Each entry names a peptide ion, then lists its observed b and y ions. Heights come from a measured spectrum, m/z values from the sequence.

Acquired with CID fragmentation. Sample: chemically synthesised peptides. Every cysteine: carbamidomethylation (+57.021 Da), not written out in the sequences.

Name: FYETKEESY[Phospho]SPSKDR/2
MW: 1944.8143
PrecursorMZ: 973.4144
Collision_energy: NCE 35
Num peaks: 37
290.146 8 y2
311.139 15 b2
418.241 2 y3
440.182 10 b3
466.697 5 y7²⁺
505.273 3 y4
510.213 4 y8²⁺
541.229 32 b4
602.326 32 y5
629.239 7 b9²⁺
639.256 12 y10²⁺
669.324 26 b5
689.358 86 y6
703.303 13 y11²⁺
721.282 4 b11²⁺
753.827 72 y12²⁺
764.798 10 b12²⁺
798.367 35 b6
818.349 46 y13²⁺
828.845 5 b13²⁺
886.359 18 b14²⁺
899.880 46 y14²⁺
927.409 98 b7
932.387 53 y7
1014.441 7 b8
1019.419 80 y8
1148.462 29 y9
1257.471 24 b9
1277.505 100 y10
1344.503 14 b10
1405.599 27 y11
1441.556 5 b11
1506.647 9 y12
1528.588 5 b12
1635.690 2 y13
1656.683 15 b13
1771.710 92 b14

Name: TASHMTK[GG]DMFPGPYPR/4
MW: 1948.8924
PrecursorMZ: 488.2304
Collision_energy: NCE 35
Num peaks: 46
173.092 6 b2
175.119 3 y1
199.095 2 b4²⁺
260.124 3 b3
266.648 32 y4²⁺
272.172 13 y2
295.158 2 y5²⁺
315.139 3 b6²⁺
329.484 1 b8³⁺
343.685 100 y6²⁺
373.164 4 b9³⁺
397.183 10 b4
417.219 9 y7²⁺
422.186 27 b10³⁺
435.235 11 y3
436.208 30 b7²⁺
441.217 4 y10³⁺
454.537 15 b11³⁺
473.545 29 b12³⁺
474.899 9 y11³⁺
482.739 2 y8²⁺
493.722 1 b8²⁺
505.895 3 b13³⁺
518.579 5 y12³⁺
528.224 4 b5
532.288 53 y4
540.253 3 y9²⁺
559.242 8 b9²⁺
560.250 5 b14³⁺
564.266 7 y13³⁺
589.309 30 y5
592.601 4 b15³⁺
593.276 94 y14³⁺
616.956 22 y15³⁺
629.271 6 b6
632.776 43 b10²⁺
661.322 6 y10²⁺
681.302 2 b11²⁺
686.362 42 y6
709.813 18 b12²⁺
711.845 4 y11²⁺
758.340 2 b13²⁺
777.366 3 y12²⁺
833.430 1 y7
845.895 1 y13²⁺
871.409 1 b7

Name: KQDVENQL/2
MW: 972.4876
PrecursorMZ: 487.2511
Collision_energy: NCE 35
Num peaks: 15
257.161 3 b2
260.160 7 y2
300.653 1 b5²⁺
357.674 17 b6²⁺
372.188 9 b3
374.203 19 y3
421.704 100 b7²⁺
471.256 39 b4
503.246 14 y4
600.299 44 b5
602.314 4 y5
714.342 20 b6
717.341 4 y6
842.400 42 b7
845.400 3 y7

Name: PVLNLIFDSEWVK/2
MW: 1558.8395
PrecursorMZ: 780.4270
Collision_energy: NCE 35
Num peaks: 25
246.181 2 y2
310.213 10 b3
424.255 15 b4
432.261 9 y3
537.340 33 b5
561.303 6 y4
568.803 1 y9²⁺
625.824 1 y10²⁺
648.335 29 y5
650.424 35 b6
682.366 7 y11²⁺
731.901 4 y12²⁺
763.362 45 y6
797.492 5 b7
910.430 100 y7
912.519 24 b8
999.551 3 b9
1023.515 86 y8
1128.594 7 b10
1136.599 20 y9
1250.642 30 y10
1314.673 5 b11
1363.726 33 y11
1413.741 8 b12
1462.794 2 y12